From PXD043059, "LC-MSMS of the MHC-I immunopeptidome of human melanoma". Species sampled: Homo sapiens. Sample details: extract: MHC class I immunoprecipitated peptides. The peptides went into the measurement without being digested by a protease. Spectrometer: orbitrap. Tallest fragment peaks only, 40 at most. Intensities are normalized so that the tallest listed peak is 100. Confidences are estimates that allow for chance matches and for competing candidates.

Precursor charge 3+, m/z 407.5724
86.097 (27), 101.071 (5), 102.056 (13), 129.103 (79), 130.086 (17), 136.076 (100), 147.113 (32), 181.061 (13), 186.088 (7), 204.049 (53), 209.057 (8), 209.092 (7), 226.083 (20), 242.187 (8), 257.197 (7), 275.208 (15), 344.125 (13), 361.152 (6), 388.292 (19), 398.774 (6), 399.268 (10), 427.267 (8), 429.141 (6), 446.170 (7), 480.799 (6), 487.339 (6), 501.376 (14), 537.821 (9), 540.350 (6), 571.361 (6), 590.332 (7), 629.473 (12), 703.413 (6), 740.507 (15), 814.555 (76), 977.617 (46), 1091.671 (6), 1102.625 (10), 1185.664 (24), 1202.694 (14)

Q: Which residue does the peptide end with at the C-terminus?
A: Lysine, i.e. K.

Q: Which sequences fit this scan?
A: ENYGQKIIKK
Estimated confidence: firm

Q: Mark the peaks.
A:
- 147.113: y1
- 275.208: y2
- 388.292: y3
- 501.376: y4
- 629.473: y5
- 814.555: y7
- 977.617: y8
- 129.103: y1-H2O
- 130.086: y1-NH3
- 257.197: y2-H2O
- 740.507: y6-NH3
- 399.268: y7-NH3(2+)
- 480.799: y8-NH3(2+)
- 537.821: y9-NH3(2+)
- 226.083: b2-H2O
- 446.170: b4-H2O
- 102.056: a1
- 186.088: internal-GQ
- 242.187: internal-KI
- 427.267: internal-GQKI
- 86.097: L/I immonium
- 101.071: Q immonium
- 136.076: Y immonium

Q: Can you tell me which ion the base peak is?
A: It is Y immonium at m/z 136.076: the immonium ion of tyrosine.

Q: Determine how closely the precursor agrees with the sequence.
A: Against the calculated m/z of 407.5714, the error is +2.4 ppm.